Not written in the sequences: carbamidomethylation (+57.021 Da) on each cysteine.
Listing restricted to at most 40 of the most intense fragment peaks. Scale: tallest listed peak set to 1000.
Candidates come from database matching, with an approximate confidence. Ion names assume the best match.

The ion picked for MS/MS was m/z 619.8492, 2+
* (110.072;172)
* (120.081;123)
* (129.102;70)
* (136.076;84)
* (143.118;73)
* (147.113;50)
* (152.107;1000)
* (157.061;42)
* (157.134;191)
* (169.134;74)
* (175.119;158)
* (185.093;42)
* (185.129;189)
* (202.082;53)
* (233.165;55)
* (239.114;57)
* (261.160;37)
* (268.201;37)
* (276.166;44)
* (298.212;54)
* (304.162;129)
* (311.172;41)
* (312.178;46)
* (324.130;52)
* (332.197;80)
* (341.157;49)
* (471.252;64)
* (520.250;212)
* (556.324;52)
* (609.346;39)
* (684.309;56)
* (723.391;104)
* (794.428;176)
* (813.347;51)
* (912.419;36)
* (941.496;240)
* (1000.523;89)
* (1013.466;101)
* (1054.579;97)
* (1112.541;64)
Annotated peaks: 941.496 = y_7, 157.134 = a_2, 185.129 = b_2, 794.428 = y_6, 110.072 = imm H, 175.119 = y_1, 120.081 = imm F, 723.391 = y_5, 1054.579 = y_8, 332.197 = int(IFA), 471.252 = y_7 2+, 298.212 = b_3, 312.178 = y_2, 609.346 = y_4
Peptide call: AIIFANTK(cr)HR, good, 90%
Precursor mass error: -7.5 ppm
Share of listed intensity explained: 40%
Cleavages seen: 7 of 9
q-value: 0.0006
From protein: ATP-dependent RNA helicase RhlB (rhlB, Q8XAT4)
Protein positions: 259-268
Protein's organism: Escherichia coli
Precursor neutral mass: 1237.684 Da
Residues whose order the peaks leave open: A1-I2, T7-K8

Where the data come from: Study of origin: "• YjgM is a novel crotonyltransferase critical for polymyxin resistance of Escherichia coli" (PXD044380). Sampled organism(s): Escherichia coli. The study asks whether lysine crotonylation occurs in Escherichia coli and how the crotonyltransferase YjgM affects polymyxin resistance through crotonylation of PmrA. Crotonylated peptides were enriched from whole-cell protein digests and analysed by LC-MS/MS. Only one wild-type run is deposited here. The sample: material: whole-cell protein; genotype: wild type; extract: crotonyl-lysine peptide enrichment. Digestion protease: trypsin. Spectra from Q Exactive, fragmentation method HCD.